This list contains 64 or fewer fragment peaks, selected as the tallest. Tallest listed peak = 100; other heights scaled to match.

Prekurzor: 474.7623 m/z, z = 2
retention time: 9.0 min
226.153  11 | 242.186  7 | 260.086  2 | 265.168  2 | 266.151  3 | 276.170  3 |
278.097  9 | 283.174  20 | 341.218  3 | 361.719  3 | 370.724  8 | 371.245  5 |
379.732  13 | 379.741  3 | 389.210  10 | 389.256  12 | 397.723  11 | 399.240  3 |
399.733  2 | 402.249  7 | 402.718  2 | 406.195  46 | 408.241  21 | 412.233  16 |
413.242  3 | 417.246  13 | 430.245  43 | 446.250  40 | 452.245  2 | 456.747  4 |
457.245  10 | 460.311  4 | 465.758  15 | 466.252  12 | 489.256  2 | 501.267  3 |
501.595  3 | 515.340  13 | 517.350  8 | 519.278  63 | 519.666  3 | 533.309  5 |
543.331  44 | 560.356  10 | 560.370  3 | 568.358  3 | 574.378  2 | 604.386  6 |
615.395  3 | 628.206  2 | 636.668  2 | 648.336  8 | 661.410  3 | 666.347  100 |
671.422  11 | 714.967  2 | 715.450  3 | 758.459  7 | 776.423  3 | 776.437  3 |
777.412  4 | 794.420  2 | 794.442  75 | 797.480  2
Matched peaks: 278.097 is y(3) +SGD; 406.195 is y(4) +K; 519.278 is y(5) +L; 666.347 is y(6) +F; 794.442 is y(7) +K; 397.723 is y(7)^2; 446.250 is y(8)^2 +P; 283.174 is b(3) +GPK; 430.245 is b(4) +F; 543.331 is b(5) +L; 671.422 is b(6) +K; 758.459 is b(7) +S; 379.732 is b(7)^2; 408.241 is b(8)^2 +G; 260.086 is y(3)-H2O; 501.267 is y(5)-H2O; 648.336 is y(6)-H2O; 776.437 is y(7)-H2O; 777.412 is y(7)-NH3; 389.210 is y(7)-NH3^2; 265.168 is b(3)-H2O; 266.151 is b(3)-NH3; 412.233 is b(4)-H2O; 370.724 is b(7)-H2O^2; 797.480 is b(8)-H2O; 399.240 is b(8)-H2O^2; 399.733 is b(8)-NH3^2; 402.249 is a(4); 465.758 is p-H2O^2; 466.252 is p-NH3^2; 226.153 is internal PK; 242.186 is internal LK; 276.170 is internal KF; 389.256 is internal KFL; 517.350 is internal KFLK
Call: GPKFLKSGD (99%)
PTMs: none
Molecular formula: C43H69N11O13
Precursor error: +2.5 ppm
Bonds covered: 8 of 8
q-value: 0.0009
Taxon: Mus musculus
Residues the ladder does not order: none

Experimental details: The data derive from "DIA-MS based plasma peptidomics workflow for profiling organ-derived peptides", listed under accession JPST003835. The sample was sourced from Mus musculus. Conditions of this sample: material: kidney; extract: endogenous peptide extract. The peptides were analyzed without enzymatic digestion. These spectra were measured on timsTOF HT.